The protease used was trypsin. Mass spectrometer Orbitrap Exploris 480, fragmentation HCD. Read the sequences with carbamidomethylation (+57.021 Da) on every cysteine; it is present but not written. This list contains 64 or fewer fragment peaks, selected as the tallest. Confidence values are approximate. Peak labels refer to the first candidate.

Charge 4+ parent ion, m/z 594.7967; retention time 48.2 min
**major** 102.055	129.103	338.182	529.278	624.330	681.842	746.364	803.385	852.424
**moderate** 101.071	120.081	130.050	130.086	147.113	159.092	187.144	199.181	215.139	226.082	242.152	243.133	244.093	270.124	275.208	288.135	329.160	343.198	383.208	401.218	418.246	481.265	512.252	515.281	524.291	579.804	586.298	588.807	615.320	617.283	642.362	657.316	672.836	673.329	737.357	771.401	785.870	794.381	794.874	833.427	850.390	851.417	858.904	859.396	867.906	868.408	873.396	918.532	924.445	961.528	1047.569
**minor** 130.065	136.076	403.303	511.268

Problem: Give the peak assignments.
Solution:
| m/z | ion |
|---|---|
| 101.071 | imm(Q) |
| 102.055 | imm(E) |
| 129.103 | y1-H2O |
| 130.086 | y1-NH3 |
| 147.113 | y1 |
| 159.092 | imm(W) |
| 187.144 | internal TL-CO |
| 215.139 | internal TL |
| 226.082 | internal EN-H2O |
| 242.152 | internal LQ |
| 243.133 | internal LE |
| 244.093 | internal EN |
| 270.124 | b2-H2O |
| 275.208 | y2 |
| 288.135 | b2 |
| 343.198 | internal TLQ |
| 383.208 | b3-H2O |
| 401.218 | b3 |
| 403.303 | y3 |
| 511.268 | b4-H2O |
| 512.252 | b4-NH3 |
| 515.281 | y8-H2O++ |
| 524.291 | y8++ |
| 529.278 | b4 |
| 579.804 | y9-H2O++ |
| 588.807 | y9++ |
| 615.320 | y10-H2O++ |
| 624.330 | y10++ |
| 642.362 | b5 |
| 672.836 | y11-H2O++ |
| 673.329 | y11-NH3++ |
| 681.842 | y11++ |
| 737.357 | y12-H2O++ |
| 746.364 | y12++ |
| 771.401 | b6 |
| 794.381 | y13-H2O++ |
| 794.874 | y13-NH3++ |
| 803.385 | y13++ |
| 858.904 | y14-H2O++ |
| 859.396 | y14-NH3++ |
| 867.906 | y14++ |
| 868.408 | y14++ iso1 |
| 918.532 | y7 |
| 924.445 | y15++ |
| 1047.569 | y8 |

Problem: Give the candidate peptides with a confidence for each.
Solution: WTLQLENEDAEEEEEKKKK (99%)

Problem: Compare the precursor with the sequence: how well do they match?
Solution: A theoretical m/z of 594.7946 puts the error at +3.5 ppm.

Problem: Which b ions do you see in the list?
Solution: b2, b3, b4, b5 and b6.

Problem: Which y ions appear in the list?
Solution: y1, y2, y3, y7, y8, y9, y10, y11, y12, y13, y14 and y15.